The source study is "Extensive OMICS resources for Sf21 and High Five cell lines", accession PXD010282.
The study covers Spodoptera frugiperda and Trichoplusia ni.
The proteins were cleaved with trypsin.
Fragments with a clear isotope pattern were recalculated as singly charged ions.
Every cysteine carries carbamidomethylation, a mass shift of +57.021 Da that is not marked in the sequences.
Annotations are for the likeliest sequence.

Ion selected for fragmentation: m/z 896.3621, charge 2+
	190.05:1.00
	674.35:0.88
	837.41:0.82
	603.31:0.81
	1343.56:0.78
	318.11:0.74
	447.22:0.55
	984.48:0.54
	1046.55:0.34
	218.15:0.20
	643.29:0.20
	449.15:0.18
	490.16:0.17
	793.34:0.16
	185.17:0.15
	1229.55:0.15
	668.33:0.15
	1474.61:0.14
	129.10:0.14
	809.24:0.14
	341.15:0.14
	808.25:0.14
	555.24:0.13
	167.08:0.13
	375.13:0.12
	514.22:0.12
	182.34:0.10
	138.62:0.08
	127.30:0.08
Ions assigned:
* 129.10 = y1-H2O
* 190.05 = b1
* 218.15 = y2
* 318.11 = b2
* 375.13 = QMD internal
* 447.22 = y4
* 449.15 = b3
* 490.16 = QMDD internal
* 603.31 = y6
* 674.35 = y7
* 793.34 = y14-NH3 2+
* 808.25 = b6
* 837.41 = y8
* 984.48 = y9
* 1343.56 = y12
* 1474.61 = y13
Top candidate: (+42.01)-M(+15.99)QMDDEFYAGVNDAK [almost certain]
Mods: acetylation on the N-terminus and oxidation on M1; Chemical formula: C75H110N18O29S2; Calculated mass: 1790.7128 Da; Precursor mass error: -1.7 ppm; Intensity explained: 79%; Bonds covered: 9 of 14; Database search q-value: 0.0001; Protein: RNA-binding protein 28 (LOC113500134, A0A7E5W7H9); Position in protein: 1-15; Measured neutral mass: 1790.710 Da